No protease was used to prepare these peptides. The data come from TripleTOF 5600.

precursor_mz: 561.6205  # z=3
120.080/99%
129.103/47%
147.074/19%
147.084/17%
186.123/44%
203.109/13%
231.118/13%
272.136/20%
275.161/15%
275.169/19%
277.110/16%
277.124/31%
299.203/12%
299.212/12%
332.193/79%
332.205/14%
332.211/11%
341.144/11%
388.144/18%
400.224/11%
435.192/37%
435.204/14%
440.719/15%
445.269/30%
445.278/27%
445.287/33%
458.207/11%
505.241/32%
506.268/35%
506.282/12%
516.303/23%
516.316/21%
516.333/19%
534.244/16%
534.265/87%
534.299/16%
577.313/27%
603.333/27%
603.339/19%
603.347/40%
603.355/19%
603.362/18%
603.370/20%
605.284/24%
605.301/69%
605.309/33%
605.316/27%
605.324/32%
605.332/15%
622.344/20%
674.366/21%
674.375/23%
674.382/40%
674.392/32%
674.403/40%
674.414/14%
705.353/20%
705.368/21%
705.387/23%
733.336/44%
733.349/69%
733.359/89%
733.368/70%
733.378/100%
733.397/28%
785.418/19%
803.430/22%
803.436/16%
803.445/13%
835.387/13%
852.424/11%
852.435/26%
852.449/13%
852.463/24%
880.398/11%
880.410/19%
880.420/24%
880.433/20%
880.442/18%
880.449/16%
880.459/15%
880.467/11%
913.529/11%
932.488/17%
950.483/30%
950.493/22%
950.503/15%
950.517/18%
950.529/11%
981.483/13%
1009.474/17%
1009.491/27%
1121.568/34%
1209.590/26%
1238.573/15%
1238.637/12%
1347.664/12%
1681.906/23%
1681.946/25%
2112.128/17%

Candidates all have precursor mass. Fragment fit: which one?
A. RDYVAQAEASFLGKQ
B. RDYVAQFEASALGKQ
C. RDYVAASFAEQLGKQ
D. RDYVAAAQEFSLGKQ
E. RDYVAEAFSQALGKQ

Option B: RDYVAQFEASALGKQ. Ion types: b and y; matched: 11 for A, 19 for B, 10 for C, 9 for D and 10 for E.

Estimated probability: 99%
Labelled peaks:
  147.074 y1
  275.169 y2
  332.193 y3
  445.278 y4
  516.316 y5
  603.347 y6
  674.382 y7
  803.430 y8
  950.493 y9
  272.136 b2
  435.204 b3
  534.265 b4
  605.301 b5
  733.359 b6
  880.433 b7
  440.719 b7++
  1009.474 b8
  505.241 b8++
  1238.573 b11
  785.418 y8-H2O
  932.488 y9-H2O
  577.313 a5
  705.368 a6
  852.435 a7
  981.483 a8
  120.080 Imm-F